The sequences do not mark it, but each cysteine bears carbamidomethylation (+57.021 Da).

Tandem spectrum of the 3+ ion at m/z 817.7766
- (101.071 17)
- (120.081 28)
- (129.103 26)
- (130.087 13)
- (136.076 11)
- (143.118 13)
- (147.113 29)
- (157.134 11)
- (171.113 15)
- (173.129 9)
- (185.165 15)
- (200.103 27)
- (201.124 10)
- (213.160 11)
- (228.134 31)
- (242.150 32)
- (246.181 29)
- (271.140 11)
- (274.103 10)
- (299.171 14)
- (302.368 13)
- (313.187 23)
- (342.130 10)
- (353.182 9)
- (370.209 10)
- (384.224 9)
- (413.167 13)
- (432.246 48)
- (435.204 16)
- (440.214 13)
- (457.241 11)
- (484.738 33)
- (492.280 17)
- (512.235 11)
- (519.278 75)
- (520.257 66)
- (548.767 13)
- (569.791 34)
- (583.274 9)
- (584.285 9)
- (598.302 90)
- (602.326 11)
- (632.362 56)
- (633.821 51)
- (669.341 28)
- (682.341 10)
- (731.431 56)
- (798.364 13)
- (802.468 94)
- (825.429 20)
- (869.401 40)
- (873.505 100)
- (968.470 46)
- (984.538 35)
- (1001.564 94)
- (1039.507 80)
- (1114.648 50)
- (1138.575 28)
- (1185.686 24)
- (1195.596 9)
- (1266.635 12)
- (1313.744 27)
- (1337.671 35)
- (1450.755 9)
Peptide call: KDVNPDEAVAVGAAIQAAVLSGEVK
Confidence: confident, 99%
Chemical formula: C106H179N29O37 | Calculated mass: 2450.3017 Da | Intensity explained: 94% | Cleavages seen: 18 of 24 | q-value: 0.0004 | Measured neutral mass: 2450.308 Da
Ions assigned: 147.11 y1, 246.18 y2, 432.25 y4, 519.28 y5, 632.36 y6, 731.43 y7, 802.47 y8, 873.51 y9, 1001.56 y10, 1114.65 y11, 1185.69 y12, 1313.74 y14, 457.24 b4, 798.36 b7, 869.40 b8, 435.20 b8++, 968.47 b9, 484.74 b9++, 1039.51 b10, 520.26 b10++, 1138.58 b11, 569.79 b11++, 1195.60 b12, 598.30 b12++, 1266.64 b13, 633.82 b13++, 1337.67 b14, 669.34 b14++, 1450.76 b15, 825.43 b17++, 129.10 y1-H2O, 130.09 y1-NH3, 984.54 y10-NH3, 492.28 y10-H2O++, 440.21 b4-NH3, 143.12 internal AV-CO, 171.11 internal AV, 173.13 internal LS-CO, 185.17 internal VL-CO, 200.10 internal QA, 201.12 internal LS, 213.16 internal VL, 228.13 internal AVG, 242.15 internal IQ, 271.14 internal QAA, 274.10 internal SGE, 299.17 internal AVGA, 313.19 internal AIQ, 342.13 internal PDE, 370.21 internal QAAV, 384.22 internal AAIQ, 413.17 internal PDEA, 512.24 internal PDEAV, 583.27 internal PDEAVA, 101.07 imm Q

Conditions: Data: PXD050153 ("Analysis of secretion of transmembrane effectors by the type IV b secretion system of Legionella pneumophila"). Sample source (organism): Legionella pneumophila. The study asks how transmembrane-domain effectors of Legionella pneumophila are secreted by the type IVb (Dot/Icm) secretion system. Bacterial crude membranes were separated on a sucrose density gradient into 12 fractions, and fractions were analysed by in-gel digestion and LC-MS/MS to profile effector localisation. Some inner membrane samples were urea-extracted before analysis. Cleavage enzyme: trypsin. For these measurements the instrument was Q Exactive and fragmentation was done by HCD.